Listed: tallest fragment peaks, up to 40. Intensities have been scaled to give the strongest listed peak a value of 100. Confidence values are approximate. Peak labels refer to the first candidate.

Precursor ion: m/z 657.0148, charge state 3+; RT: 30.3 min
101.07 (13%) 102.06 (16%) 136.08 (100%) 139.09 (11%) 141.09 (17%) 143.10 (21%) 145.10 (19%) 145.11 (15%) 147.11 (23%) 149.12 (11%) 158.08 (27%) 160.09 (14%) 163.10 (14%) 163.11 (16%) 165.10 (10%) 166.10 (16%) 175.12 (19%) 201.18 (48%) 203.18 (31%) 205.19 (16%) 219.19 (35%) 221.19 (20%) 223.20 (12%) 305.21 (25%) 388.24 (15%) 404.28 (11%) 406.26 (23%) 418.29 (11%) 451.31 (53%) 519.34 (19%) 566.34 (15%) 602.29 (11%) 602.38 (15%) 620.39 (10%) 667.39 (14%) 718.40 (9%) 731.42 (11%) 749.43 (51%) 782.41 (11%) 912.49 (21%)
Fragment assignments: y1 +K[iTRAQ8plex] at 451.31, y2 +D at 566.34, y3 +T at 667.39, y4 +D at 782.41, b1 +[iTRAQ8plex]-T at 406.26, b2 +I at 519.34, b3 +T at 620.39, b4 +E at 749.43, b5 +Y at 912.49, y7-NH3++ at 602.29, b3-H2O at 602.38, b4-H2O at 731.42, imm(Q) at 101.07, imm(E) at 102.06, imm(Y) at 136.08, cleaved tag at 305.21
Top hit: [iTRAQ8plex]-TITEYFQDTDK[iTRAQ8plex]
Conf.: 99%
Elemental formula: C74[13C]14H137N19[15N]2O29 | Source protein: Uncharacterized protein (MAE_15750, B0JV63) | Species: Microcystis aeruginosa | Neutral mass: 1968.023 Da | Order taken from the database: F6-Q7

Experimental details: The analysed material came from Microcystis aeruginosa. The sample: strain: FACHB-905; material: cells; medium: BG-11 with varied phosphorus; time: 7 days; mixed conditions: phosphorus 5.4 mg/L (2 replicates), 0.054 mg/L (3 replicates), 0 mg/L (3 replicates); fraction: SCX fraction 6. enzyme=trypsin. Mass spectrometer Q Exactive HF, fragmentation HCD.